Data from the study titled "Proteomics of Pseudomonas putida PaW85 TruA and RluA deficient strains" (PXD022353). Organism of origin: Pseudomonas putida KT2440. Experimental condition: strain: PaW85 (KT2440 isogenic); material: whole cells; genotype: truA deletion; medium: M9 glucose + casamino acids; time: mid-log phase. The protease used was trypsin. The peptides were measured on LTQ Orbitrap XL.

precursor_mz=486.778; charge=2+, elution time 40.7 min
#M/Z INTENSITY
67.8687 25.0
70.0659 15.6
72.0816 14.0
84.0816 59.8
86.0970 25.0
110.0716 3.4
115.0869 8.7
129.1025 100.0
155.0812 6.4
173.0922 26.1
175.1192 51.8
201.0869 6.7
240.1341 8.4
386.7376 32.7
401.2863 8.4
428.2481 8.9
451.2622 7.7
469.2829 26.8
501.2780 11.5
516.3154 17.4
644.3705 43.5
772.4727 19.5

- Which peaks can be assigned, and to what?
  175.1192 [y1] | 401.2863 [y3] | 516.3154 [y4] | 644.3705 [y5] | 772.4727 [y6] | 386.7376 [y6^2] | 451.2622 [y7^2] | 201.0869 [b2] | 173.0922 [a2] | 84.0816 [imm K-17] | 86.0970 [imm L/I]

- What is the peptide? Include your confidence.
  AEKQDLIR [very likely, 85%]; else AEKQDIIR [long shot, 10%]

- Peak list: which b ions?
  b2.